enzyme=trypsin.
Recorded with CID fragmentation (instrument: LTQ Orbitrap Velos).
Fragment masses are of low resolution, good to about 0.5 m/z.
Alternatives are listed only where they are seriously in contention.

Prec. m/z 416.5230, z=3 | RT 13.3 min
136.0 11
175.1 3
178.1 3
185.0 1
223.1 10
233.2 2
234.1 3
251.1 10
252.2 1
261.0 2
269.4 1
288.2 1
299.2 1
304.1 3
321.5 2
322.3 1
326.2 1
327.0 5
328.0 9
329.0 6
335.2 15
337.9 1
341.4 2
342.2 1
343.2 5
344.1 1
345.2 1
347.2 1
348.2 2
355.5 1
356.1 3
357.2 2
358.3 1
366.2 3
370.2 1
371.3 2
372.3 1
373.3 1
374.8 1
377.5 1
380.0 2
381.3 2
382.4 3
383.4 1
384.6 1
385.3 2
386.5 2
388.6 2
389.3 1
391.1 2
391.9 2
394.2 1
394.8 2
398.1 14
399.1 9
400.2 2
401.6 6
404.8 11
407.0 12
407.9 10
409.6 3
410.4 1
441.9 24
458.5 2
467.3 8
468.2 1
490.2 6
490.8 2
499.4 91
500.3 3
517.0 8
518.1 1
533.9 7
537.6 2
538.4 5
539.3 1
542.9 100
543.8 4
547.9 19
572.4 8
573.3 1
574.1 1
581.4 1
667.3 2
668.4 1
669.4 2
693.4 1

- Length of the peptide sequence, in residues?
  It contains 10 residues.

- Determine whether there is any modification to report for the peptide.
  No reportable modification.

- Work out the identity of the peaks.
  175.1 y1 +R, 304.1 y2 +E, 467.3 y3 +Y, 538.4 y4 +A, 667.3 y5 +E, 398.1 y6++ +K, 441.9 y7++ +S, 499.4 y8++ +D, 542.9 y9++ +S, 251.1 b2 +YS, 366.2 b3 +D, 348.2 b3-H2O, 223.1 a2, 136.0 immonium Y, 468.2 y3 isotope, 539.3 y4 isotope, 668.4 y5 isotope

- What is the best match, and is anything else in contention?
  YSDSKEAYER - 99%

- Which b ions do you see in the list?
  b2 and b3.

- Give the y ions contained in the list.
  y1, y2, y3, y4, y5, y6, y7, y8 and y9.

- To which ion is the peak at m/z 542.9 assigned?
  At m/z 542.9: y9++, corresponding to the last 9 residues (SDSKEAYER), charge 2+.